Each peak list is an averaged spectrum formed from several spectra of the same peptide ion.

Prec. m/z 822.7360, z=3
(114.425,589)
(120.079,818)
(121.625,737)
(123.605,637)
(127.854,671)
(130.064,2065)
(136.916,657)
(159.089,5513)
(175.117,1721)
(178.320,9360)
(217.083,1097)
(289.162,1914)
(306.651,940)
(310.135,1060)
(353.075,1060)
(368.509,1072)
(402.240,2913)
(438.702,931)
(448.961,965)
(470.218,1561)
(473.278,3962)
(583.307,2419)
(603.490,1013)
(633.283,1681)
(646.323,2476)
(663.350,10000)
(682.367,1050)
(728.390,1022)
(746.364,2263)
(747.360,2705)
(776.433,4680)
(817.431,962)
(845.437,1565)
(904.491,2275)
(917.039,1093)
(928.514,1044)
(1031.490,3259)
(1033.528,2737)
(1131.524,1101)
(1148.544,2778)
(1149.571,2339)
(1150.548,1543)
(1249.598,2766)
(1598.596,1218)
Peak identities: 175.117 = y1, 289.162 = y2, 402.240 = y3, 473.278 = y4, 663.350 = y5, 776.433 = y6, 904.491 = y7, 1033.528 = y8, 1148.544 = y9, 1249.598 = y10, 633.283 = b6, 746.364 = b7, 845.437 = b8, 1031.490 = b10, 646.323 = y5-NH3, 1131.524 = y9-NH3, 817.431 = a8, 217.083 = internal TD, 470.218 = internal PETAA, 583.307 = internal PETAAL, 159.089 = immonium W
Best candidate: YPETAALVADWTDEQIW[+3.9949]ALNR
How sure: 99%
Other contenders: n/a
PTMs: oxidation to kynurenine on W17 | Cleavages seen: 14 of 20 | Taxon: Escherichia coli | Stretches of unproven order: Y1-A6, A9-D10

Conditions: The sample was sourced from Escherichia coli. MS/MS fragmentation: HCD.